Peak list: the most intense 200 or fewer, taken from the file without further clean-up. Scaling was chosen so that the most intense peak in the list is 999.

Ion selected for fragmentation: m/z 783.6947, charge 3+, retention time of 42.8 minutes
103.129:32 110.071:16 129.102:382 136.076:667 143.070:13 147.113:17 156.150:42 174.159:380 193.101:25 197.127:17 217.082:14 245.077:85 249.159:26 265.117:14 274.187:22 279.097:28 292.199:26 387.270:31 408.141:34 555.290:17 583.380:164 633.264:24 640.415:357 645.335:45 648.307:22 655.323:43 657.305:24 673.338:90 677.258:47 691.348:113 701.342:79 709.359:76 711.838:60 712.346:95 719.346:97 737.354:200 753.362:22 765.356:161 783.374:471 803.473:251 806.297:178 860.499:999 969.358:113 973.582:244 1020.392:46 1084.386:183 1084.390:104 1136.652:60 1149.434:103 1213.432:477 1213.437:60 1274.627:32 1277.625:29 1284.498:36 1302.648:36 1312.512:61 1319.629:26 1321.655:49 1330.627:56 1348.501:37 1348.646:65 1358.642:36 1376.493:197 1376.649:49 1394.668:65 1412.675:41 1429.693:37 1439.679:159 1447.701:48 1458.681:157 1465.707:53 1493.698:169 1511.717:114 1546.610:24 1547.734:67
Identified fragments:
274.187 → y2 +VR
387.270 → y3 +L
292.199 → y5^2+ +PV
640.415 → y6 +G
803.473 → y7 +Y
860.499 → y8 +G
973.582 → y9 +I
1136.652 → y10 +Y
677.258 → b5
806.297 → b6 +E
969.358 → b7 +Y
1084.390 → b8 +D
1213.432 → b9 +E
1376.493 → b10 +Y
1546.610 → b12 +IG
1020.392 → b8-64
1149.434 → b9-64
1348.501 → a10
197.127 → int. PV
217.082 → int. ED-28
245.077 → int. ED
279.097 → int. YD
408.141 → int. DEY
136.076 → imm(Y)
Candidates, best first: {"M(ox)REEDEYDEYIGYGPVLVR": "99%"}
Explained intensity: 49% | Bond coverage: 12 of 18 | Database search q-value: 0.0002 | Measured neutral mass: 2348.062 Da

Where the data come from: Protein cleavage by trypsin.